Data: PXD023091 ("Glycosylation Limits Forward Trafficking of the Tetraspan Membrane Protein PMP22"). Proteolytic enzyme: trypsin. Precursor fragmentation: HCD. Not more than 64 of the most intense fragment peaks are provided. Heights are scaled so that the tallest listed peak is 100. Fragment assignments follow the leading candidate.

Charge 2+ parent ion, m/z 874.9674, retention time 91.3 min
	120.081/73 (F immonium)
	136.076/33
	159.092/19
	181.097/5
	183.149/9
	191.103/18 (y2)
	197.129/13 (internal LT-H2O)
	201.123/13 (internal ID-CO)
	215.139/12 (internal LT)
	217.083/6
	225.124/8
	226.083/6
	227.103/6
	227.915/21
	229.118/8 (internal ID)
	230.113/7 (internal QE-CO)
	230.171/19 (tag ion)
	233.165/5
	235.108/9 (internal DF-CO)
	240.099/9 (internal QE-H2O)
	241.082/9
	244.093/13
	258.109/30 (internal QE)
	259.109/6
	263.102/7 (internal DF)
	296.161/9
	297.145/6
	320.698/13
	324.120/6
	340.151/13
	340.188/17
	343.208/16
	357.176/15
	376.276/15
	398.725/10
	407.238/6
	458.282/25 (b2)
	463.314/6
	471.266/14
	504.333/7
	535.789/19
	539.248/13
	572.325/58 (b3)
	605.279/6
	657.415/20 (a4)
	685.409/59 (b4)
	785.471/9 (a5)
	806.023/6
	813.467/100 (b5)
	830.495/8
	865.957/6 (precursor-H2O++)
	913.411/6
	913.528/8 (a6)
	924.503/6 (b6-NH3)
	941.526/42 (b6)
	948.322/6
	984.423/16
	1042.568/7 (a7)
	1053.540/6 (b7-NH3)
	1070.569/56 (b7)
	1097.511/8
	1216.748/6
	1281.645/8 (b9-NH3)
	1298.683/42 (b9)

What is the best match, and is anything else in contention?
- (tmt)-LDNLQQEIDFLTA | 99%

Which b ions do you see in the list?
b2, b3, b4, b5, b6, b7 and b9.